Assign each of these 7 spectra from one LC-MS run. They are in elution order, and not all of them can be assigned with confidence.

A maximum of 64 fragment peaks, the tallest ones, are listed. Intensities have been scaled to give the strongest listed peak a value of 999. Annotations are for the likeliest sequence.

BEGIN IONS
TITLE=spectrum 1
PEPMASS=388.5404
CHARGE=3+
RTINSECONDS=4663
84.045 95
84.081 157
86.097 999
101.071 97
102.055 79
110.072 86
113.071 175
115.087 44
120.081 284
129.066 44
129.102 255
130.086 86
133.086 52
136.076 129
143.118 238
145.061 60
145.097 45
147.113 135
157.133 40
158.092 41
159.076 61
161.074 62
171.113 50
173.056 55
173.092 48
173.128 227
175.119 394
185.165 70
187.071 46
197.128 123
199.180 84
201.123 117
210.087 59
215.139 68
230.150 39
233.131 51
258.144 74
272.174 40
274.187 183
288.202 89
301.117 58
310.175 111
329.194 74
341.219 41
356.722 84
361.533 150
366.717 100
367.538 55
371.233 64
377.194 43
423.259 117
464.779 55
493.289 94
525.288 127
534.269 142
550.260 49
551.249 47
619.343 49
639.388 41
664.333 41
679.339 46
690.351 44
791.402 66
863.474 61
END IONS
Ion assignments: 175.119 is y1 | 619.343 is y4 | 310.175 is y4++ | 366.717 is y5++ | 423.259 is y6++ | 525.288 is y8++ | 158.092 is y1-NH3 | 493.289 is y8-CH4SO++ | 86.097 is imm(L/I) | 110.072 is imm(H)
What it could be:
1. NGM(ox)LLH(cam)IHR - 0.35
2. NGM(ox)LLHIH(cam)R - 0.30
The peaks do not settle the modification site.

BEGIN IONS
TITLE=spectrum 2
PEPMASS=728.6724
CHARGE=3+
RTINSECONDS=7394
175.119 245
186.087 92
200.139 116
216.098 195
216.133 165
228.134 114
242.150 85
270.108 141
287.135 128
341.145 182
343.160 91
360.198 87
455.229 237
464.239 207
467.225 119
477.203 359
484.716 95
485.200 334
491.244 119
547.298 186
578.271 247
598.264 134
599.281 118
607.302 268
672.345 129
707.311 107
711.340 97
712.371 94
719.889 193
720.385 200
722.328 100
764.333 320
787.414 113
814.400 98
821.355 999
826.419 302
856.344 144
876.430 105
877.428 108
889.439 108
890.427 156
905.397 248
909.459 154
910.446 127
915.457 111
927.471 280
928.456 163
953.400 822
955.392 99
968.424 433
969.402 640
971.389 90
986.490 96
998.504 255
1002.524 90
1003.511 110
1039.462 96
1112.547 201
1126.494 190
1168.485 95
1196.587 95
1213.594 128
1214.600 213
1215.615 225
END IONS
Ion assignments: 175.119 is y1 | 467.225 is y3 | 598.264 is y4 | 856.344 is y6 | 969.402 is y7 | 485.200 is y7++ | 1215.615 is b11 | 287.135 is y2-NH3
What it could be:
1. KGH(ox)YLNVTANTP(ox)EEMYER - 0.30

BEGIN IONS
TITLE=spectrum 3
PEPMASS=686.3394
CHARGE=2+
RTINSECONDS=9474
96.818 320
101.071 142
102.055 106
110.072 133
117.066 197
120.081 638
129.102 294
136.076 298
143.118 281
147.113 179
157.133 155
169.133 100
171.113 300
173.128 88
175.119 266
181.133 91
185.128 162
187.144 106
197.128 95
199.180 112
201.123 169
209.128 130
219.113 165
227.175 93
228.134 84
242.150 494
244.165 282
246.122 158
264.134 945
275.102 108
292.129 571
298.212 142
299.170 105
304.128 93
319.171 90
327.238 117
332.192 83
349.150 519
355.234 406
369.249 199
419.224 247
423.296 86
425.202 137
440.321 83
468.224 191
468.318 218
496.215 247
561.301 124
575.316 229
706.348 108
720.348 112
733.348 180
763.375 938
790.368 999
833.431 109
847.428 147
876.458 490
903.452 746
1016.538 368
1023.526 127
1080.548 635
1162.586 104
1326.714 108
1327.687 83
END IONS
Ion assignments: 147.113 is y1 | 332.192 is y4 | 419.224 is y5 | 575.316 is y7 | 706.348 is y8 | 763.375 is y9 | 876.458 is y10 | 1023.526 is y11 | 1080.548 is y12 | 292.129 is b2 | 349.150 is b3 | 496.215 is b4 | 129.102 is y1-H2O | 201.123 is y2-NH3 | 117.066 is a1 | 264.134 is a2 | 468.224 is a4 | 120.081 is imm(F)
What it could be:
1. (cam)-SFGFIGMGVSGGAK - 0.55

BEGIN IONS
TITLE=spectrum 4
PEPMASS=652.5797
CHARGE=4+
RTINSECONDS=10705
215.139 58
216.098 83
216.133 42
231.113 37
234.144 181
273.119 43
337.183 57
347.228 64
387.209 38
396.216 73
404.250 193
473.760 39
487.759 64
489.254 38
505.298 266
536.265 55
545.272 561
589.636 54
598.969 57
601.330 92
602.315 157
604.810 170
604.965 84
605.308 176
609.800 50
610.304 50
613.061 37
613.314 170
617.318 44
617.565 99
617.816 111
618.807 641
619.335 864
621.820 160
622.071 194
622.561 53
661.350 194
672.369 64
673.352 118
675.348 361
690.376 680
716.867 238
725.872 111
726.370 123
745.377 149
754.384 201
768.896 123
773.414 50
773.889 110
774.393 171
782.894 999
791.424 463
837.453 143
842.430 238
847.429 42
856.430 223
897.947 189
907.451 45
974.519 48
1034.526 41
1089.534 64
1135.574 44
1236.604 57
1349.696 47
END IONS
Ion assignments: 234.144 is y2 | 347.228 is y3 | 404.250 is y4 | 505.298 is y5 | 619.335 is y6 | 690.376 is y7 | 791.424 is y8 | 396.216 is y8++ | 216.133 is y2-H2O | 601.330 is y6-H2O | 602.315 is y6-NH3 | 672.369 is y7-H2O | 673.352 is y7-NH3 | 337.183 is y7-NH3++ | 773.414 is y8-H2O | 774.393 is y8-NH3 | 387.209 is y8-H2O++ | 489.254 is y10-H2O++ | 1034.526 is y11-H2O | 1135.574 is y12-H2O | 216.098 is internal TGG | 273.119 is internal NTG
What it could be:
1. (cam)-ELGMPIIMHDFITGGFTANTGLSK - 0.20
2. ELGMPIIMH(cam)DFITGGFTANTGLSK - 0.10
The peaks do not settle the modification site.

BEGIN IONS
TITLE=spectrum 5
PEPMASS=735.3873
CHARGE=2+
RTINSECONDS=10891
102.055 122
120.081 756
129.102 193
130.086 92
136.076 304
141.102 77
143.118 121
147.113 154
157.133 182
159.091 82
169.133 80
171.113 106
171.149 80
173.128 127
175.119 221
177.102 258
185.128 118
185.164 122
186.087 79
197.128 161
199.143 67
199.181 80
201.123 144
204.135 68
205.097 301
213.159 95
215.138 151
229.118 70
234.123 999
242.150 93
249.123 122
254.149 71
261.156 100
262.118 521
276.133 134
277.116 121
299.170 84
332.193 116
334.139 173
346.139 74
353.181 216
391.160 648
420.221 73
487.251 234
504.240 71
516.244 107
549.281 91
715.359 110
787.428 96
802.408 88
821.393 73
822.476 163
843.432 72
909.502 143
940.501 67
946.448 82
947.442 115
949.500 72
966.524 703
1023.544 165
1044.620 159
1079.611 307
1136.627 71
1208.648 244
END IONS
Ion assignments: 147.113 is y1 | 822.476 is y8 | 909.502 is y9 | 966.524 is y10 | 1079.611 is y11 | 1208.648 is y12 | 262.118 is b2 | 391.160 is b3 | 504.240 is b4 | 129.102 is y1-H2O | 130.086 is y1-NH3 | 949.500 is y10-NH3 | 234.123 is a2 | 143.118 is internal IG-CO | 171.113 is internal IG | 177.102 is internal GF-CO | 197.128 is internal TL-H2O | 205.097 is internal GF | 215.138 is internal TL | 249.123 is internal FE-CO | 277.116 is internal FE | 102.055 is imm(E) | 120.081 is imm(F)
What it could be:
1. (cam)-GFEIGSGFSGTLLK - 0.35

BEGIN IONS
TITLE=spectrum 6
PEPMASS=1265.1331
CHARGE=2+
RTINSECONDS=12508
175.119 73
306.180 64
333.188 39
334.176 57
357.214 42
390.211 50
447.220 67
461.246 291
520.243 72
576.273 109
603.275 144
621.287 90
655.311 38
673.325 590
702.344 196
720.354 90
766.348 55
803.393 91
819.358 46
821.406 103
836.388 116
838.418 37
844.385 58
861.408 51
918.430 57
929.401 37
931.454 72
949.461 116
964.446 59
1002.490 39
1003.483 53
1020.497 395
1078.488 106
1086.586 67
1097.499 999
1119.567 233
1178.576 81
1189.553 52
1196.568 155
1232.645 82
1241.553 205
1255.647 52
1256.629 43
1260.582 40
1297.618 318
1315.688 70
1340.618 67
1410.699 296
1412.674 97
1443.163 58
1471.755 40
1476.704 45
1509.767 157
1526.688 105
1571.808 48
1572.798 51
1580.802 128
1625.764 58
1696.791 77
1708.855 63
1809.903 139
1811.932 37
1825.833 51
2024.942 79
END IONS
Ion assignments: 175.119 is y1 | 390.211 is y3 | 766.348 is y6 | 929.401 is y7 | 1097.499 is y9 | 1196.568 is y10 | 1297.618 is y11 | 1410.699 is y12 | 1509.767 is y13 | 1580.802 is y14 | 1708.855 is y15 | 1809.903 is y16 | 334.176 is b2 | 520.243 is b4 | 621.287 is b5 | 720.354 is b6 | 821.406 is b7 | 949.461 is b8 | 1020.497 is b9 | 1119.567 is b10 | 1232.645 is b11 | 603.275 is b5-H2O | 702.344 is b6-H2O | 803.393 is b7-H2O | 931.454 is b8-H2O | 1002.490 is b9-H2O | 1315.688 is b12-H2O | 306.180 is a2 | 1256.629 is parent-NH3++
What it could be:
1. (cam)-YLGETVTQAVITVPAYFNDSQR - 0.70

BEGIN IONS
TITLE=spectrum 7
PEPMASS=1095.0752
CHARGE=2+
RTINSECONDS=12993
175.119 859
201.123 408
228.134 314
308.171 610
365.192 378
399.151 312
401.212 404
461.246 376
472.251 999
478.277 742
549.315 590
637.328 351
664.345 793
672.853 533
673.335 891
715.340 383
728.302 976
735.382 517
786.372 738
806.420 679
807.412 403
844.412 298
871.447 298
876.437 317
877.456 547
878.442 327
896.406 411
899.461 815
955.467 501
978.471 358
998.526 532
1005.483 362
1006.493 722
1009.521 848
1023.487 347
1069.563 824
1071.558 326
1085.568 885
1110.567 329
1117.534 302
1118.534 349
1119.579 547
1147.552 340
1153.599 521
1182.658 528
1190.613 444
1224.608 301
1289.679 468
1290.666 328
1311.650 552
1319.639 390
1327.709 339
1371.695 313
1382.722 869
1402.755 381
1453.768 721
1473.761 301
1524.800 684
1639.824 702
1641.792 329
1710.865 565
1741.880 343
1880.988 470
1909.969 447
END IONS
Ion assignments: 175.119 is y1 | 401.212 is y3 | 472.251 is y4 | 715.340 is y6 | 786.372 is y7 | 899.461 is y8 | 998.526 is y9 | 1069.563 is y10 | 1182.658 is y11 | 1382.722 is y13 | 1453.768 is y14 | 1524.800 is y15 | 1639.824 is y16 | 1710.865 is y17 | 1880.988 is y19 | 1009.521 is y20++ | 308.171 is b3 | 365.192 is b4 | 478.277 is b5 | 549.315 is b6 | 664.345 is b7 | 735.382 is b8 | 806.420 is b9 | 877.456 is b10 | 1006.493 is b11 | 1119.579 is b12 | 1190.613 is b13 | 1289.679 is b14 | 1402.755 is b15 | 1085.568 is parent-H2O++
What it could be:
1. LGHGLADAAAEIAVLAQDAPER as its M+1 isotope - 0.99
PTMs: none; Bonds covered: 18 of 21

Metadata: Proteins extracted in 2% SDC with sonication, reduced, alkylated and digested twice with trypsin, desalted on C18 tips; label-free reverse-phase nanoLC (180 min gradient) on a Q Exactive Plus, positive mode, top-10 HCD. Experimental condition: organism: Synechococcus; treatment: cyanophage infection. Peptides were generated by digestion with trypsin. The experiment used HCD for fragmentation.